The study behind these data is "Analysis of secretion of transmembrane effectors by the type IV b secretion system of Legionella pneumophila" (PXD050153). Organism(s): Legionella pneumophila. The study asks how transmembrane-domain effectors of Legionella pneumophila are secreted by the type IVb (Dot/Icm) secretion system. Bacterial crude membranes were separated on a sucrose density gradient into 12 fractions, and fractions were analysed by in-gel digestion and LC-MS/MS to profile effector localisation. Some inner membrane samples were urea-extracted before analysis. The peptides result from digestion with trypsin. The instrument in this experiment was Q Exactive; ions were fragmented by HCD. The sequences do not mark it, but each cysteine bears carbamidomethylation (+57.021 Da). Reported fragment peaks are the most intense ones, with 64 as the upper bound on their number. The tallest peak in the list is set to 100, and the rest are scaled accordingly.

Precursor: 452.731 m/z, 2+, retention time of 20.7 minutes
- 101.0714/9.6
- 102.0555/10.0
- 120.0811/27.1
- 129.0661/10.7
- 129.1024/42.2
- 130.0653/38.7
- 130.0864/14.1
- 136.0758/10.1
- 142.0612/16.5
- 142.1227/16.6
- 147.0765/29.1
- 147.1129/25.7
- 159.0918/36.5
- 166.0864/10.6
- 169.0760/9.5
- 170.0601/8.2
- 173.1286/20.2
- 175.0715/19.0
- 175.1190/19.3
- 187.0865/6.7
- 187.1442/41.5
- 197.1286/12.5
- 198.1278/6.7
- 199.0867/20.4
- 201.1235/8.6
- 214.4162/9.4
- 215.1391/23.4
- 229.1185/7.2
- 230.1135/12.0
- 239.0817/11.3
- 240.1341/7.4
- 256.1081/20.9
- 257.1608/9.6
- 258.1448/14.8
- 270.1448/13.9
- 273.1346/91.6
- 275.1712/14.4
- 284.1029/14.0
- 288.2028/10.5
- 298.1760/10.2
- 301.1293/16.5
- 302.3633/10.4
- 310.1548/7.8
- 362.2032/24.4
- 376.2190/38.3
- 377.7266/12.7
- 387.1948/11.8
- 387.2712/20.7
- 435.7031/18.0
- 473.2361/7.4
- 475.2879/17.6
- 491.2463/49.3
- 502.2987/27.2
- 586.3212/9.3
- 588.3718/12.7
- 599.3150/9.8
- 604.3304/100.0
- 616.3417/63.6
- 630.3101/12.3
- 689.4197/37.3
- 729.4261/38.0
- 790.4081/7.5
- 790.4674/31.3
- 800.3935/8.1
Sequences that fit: {"NWLDTQK": "very high, 99%"}
Elemental formula: C40H61N11O13; Calculated mass: 903.4450 Da; Share of listed intensity explained: 38%; Backbone bonds with an ion: 6 of 6; Order not fixed by the main ion series: none
Fragment matches:
101.0714 → imm. Q
129.1024 → y1-H2O
130.0864 → y1-NH3
147.1129 → y1
159.0918 → imm. W
257.1608 → y2-H2O
258.1448 → y2-NH3
273.1346 → a2
275.1712 → y2
284.1029 → b2-NH3
301.1293 → b2
376.2190 → y3
387.1948 → y6-NH3++
473.2361 → y4-H2O
491.2463 → y4
586.3212 → y5-H2O
604.3304 → y5
790.4081 → y6